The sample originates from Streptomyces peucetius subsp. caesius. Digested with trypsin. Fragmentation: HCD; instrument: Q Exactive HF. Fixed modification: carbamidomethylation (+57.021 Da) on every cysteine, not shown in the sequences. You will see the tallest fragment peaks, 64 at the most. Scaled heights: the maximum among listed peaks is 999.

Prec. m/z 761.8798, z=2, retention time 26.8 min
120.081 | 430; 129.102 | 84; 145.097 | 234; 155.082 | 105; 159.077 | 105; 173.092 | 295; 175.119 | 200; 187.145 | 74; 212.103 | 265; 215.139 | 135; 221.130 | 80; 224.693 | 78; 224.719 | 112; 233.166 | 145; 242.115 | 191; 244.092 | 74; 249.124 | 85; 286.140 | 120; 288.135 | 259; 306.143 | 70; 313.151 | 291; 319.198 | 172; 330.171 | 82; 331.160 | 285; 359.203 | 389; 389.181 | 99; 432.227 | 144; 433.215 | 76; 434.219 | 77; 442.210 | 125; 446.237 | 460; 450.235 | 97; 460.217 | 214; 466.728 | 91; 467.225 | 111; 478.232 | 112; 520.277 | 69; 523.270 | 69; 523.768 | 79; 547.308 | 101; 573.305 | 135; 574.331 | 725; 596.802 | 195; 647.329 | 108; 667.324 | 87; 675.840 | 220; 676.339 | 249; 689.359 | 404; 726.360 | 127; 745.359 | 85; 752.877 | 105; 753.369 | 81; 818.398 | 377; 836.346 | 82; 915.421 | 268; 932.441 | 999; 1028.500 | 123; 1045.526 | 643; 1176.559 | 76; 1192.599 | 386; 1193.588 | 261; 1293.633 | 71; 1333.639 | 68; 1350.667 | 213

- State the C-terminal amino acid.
  Arginine (R)

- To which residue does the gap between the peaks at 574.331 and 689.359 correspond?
  The spacing of 115.028 matches aspartate (D), whose residue mass is 115.027.

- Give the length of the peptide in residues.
  A total of 14 residues.

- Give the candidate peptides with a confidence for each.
    ATGTFLNEDKSPSR - very high

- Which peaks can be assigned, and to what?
  175.119 -> y1 +R; 359.203 -> y3 +PS; 446.237 -> y4 +S; 574.331 -> y5 +K; 689.359 -> y6 +D; 818.398 -> y7 +E; 932.441 -> y8 +N; 466.728 -> y8²⁺; 1045.526 -> y9 +L; 523.270 -> y9²⁺; 1192.599 -> y10 +F; 596.802 -> y10²⁺; 1293.633 -> y11 +T; 647.329 -> y11²⁺; 1350.667 -> y12 +G; 675.840 -> y12²⁺; 726.360 -> y13²⁺ +T; 173.092 -> b2 +AT; 331.160 -> b4 +GT; 478.232 -> b5 +F; 915.421 -> y8-NH3; 1028.500 -> y9-NH3; 1333.639 -> y12-NH3; 667.324 -> y12-NH3²⁺; 155.082 -> b2-H2O; 212.103 -> b3-H2O; 313.151 -> b4-H2O; 460.217 -> b5-H2O; 573.305 -> b6-H2O; 145.097 -> a2; 450.235 -> a5; 752.877 -> prec-H2O²⁺; 753.369 -> prec-NH3²⁺; 159.077 -> int. TG; 221.130 -> int. TF-CO; 244.092 -> int. NE; 249.124 -> int. TF; 288.135 -> int. GTF-H2O; 306.143 -> int. GTF; 120.081 -> F immonium; 523.768 -> y9²⁺ M+1; 676.339 -> y12²⁺ M+1

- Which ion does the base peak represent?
  The peak at m/z 932.441 is the ion y8, which here means the last 8 residues (NEDKSPSR), charge 1+.

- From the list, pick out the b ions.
  b2, b4 and b5.

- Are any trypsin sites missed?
  It contains 1, located after K10.